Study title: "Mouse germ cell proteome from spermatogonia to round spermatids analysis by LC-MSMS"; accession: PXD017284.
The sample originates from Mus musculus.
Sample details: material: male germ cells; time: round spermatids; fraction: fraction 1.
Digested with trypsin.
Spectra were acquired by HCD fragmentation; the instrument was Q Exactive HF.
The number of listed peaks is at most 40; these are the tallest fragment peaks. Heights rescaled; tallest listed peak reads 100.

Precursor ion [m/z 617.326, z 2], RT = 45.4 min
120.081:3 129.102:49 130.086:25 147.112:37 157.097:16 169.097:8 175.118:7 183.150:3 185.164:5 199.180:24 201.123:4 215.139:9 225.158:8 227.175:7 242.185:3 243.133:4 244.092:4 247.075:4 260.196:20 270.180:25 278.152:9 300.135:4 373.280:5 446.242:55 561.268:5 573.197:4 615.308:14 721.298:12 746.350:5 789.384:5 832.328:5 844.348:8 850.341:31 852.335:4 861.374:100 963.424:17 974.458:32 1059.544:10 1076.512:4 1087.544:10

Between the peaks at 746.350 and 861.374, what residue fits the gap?
The two peaks differ by 115.024; this matches aspartate (D), residue mass 115.027.

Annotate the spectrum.
147.112 y1; 260.196 y2; 373.280 y3; 615.308 b5; 746.350 b6; 861.374 b7; 974.458 b8; 1087.544 b9; 129.102 y1-H2O; 130.086 y1-NH3; 242.185 y2-H2O; 1059.544 y9-H2O; 844.348 b7-NH3; 199.180 int IL-CO; 215.139 int LE-CO; 227.175 int IL; 243.133 int LE; 247.075 int MD

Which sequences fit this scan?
{"RLESEMDILK": "firm"}
Probable second peptide in the scan: GVLIEC[+57.0215]DPAMK (2+), giving 157.097 b2; 270.180 b3; 278.152 y2; 446.242 y4; 561.268 y5; 721.298 y6; 850.341 y7; 963.424 y8; 1076.512 y9